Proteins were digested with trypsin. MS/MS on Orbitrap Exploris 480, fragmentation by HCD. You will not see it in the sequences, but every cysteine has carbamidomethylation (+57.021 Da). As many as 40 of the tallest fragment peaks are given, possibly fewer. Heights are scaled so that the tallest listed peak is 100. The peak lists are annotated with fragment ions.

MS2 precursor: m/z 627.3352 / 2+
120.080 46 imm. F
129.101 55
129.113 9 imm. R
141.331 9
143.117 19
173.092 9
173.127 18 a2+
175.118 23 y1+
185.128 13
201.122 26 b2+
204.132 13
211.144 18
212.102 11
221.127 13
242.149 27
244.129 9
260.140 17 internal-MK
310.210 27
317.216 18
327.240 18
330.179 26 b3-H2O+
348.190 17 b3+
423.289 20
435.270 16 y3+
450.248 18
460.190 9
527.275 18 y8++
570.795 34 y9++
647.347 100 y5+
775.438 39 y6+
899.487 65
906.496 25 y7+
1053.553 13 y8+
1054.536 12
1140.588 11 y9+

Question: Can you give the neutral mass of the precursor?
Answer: 1252.656 Da, from (m/z − 1.00728) × 2.

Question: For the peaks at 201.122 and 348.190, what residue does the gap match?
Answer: The gap comes to 147.068. The residue that fits is phenylalanine (F), residue mass 147.068.

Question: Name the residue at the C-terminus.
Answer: The residue is arginine (R).

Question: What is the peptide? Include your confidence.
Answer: ISFMKPDFLR 0.90